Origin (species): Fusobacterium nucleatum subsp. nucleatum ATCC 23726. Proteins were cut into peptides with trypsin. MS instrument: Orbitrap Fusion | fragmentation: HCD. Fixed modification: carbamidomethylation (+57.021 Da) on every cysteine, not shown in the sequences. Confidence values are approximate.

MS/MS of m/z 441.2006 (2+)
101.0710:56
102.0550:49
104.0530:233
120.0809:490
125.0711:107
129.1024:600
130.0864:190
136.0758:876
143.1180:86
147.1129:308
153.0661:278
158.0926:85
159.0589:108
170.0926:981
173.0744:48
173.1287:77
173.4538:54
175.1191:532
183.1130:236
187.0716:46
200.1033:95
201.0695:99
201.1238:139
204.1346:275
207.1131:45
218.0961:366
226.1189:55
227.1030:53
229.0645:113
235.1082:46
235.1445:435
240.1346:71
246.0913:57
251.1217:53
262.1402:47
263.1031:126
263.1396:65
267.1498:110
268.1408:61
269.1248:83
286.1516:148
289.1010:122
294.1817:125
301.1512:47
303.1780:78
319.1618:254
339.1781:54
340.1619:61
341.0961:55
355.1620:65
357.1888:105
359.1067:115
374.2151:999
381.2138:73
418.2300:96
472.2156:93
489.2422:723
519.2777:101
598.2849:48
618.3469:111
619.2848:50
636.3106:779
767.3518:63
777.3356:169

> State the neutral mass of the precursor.
The neutral mass is 880.387 Da, from (m/z − 1.00728) × 2.

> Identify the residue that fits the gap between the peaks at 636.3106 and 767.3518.
The residue mass of methionine (M) is 131.0405, which matches the gap of 131.0412.

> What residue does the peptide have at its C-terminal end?
R (arginine).

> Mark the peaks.
- y1 +R, 175.12
- y2 +Q, 303.18
- y3 +A, 374.22
- y4 +D, 489.24
- y5 +F, 636.31
- y6 +M, 767.35
- b2 +NM, 246.09
- y1-NH3, 158.09
- y2-NH3, 286.15
- y3-NH3, 357.19
- y4-NH3, 472.22
- y5-NH3, 619.28
- b2-NH3, 229.06
- a2, 218.10
- immonium Q, 101.07
- immonium M, 104.05
- immonium F, 120.08

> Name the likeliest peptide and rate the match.
NMFDAQR
Confidence: confident

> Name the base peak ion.
It is y3 at m/z 374.2151: the last 3 residues (AQR), charge 1+.